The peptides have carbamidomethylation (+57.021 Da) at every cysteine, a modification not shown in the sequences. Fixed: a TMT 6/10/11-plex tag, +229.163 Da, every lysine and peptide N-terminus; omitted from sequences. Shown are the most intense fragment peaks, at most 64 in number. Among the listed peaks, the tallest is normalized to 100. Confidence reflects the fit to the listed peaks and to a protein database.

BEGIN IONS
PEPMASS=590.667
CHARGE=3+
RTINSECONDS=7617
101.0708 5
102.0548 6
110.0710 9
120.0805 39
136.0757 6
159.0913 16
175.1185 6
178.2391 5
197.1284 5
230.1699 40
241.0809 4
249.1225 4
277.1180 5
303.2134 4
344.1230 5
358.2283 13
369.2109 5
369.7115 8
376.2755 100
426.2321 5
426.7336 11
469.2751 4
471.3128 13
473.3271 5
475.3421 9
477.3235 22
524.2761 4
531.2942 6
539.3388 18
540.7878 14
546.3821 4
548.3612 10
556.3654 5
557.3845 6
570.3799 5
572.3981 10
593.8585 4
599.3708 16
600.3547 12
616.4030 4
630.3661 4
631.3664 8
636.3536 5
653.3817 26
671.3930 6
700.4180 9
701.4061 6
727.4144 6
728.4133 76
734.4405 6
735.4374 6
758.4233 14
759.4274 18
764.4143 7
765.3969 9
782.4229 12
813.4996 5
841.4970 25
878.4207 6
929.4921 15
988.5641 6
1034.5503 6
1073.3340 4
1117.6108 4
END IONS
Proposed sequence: QLQEIFENYK - 99%
Molecular formula: C76[13C]8H130N16[15N]2O23; Backbone bonds with an ion: 9 of 9; Source protein: Nucleoprotein TPR (TPR, A0ABI7WAT2); Residues: 810-819; Organism: Felis catus; Neutral mass: 1768.979 Da
Fragment ions: 101.07: imm. Q, 102.05: imm. E, 120.08: imm. F, 136.08: imm. Y, 230.17: whole tag, 249.12: internal FE-28, 277.12: internal FE, 358.23: b1, 376.28: y1, 471.31: b2, 539.34: y2, 599.37: b3, 636.35: y3-17, 653.38: y3, 700.42: a4, 728.41: b4, 764.41: y4-18, 765.40: y4-17, 782.42: y4, 813.50: a5, 841.50: b5, 929.49: y5, 988.56: b6, 1117.61: b7

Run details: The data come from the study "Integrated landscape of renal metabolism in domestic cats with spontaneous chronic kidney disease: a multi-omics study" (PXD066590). The material is from Felis catus. Experimental condition: material: kidney medulla. Peptides were produced with trypsin as the protease. The instrument used was Orbitrap Fusion Lumos.